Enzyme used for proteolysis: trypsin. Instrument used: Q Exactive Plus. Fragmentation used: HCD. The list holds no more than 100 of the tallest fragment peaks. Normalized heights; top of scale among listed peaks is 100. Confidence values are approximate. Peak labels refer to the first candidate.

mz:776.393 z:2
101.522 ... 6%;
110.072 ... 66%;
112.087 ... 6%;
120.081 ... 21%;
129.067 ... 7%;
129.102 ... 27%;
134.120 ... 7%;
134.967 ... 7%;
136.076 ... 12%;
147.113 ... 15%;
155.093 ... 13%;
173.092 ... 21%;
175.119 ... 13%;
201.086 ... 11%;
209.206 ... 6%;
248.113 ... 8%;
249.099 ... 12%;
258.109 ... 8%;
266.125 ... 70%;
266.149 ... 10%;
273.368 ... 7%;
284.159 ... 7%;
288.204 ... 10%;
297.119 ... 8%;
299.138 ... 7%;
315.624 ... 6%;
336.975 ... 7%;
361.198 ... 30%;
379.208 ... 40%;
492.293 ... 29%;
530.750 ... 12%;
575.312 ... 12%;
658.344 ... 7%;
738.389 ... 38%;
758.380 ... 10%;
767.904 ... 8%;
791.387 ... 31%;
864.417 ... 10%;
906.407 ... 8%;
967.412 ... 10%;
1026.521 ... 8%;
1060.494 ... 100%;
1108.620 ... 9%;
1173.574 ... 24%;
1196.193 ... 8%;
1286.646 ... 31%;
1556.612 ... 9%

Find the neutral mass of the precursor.
The m/z less the proton mass (1.00728), all multiplied by 2, is 1550.771 Da.

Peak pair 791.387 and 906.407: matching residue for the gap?
Here the gap is 115.020, a match for asparagine (N) with deamidation with its residue mass of 115.027.

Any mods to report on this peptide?
Yes. Modification(s): deamidation on N7.

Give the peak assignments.
175.119 is y1; 288.204 is y2; 575.312 is y5; 791.387 is y7; 906.407 is y8; 1060.494 is y10; 530.750 is y10(2+); 1173.574 is y11; 1286.646 is y12; 266.125 is b2; 379.208 is b3; 492.293 is b4; 248.113 is b2-H2O; 249.099 is b2-NH3; 361.198 is b3-H2O; 173.092 is int(AE-CO); 201.086 is int(AE); 110.072 is Imm-H; 112.087 is Imm-R-NH3

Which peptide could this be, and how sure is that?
{"HQILPGN(+0.98)TDSAEIR": 0.98}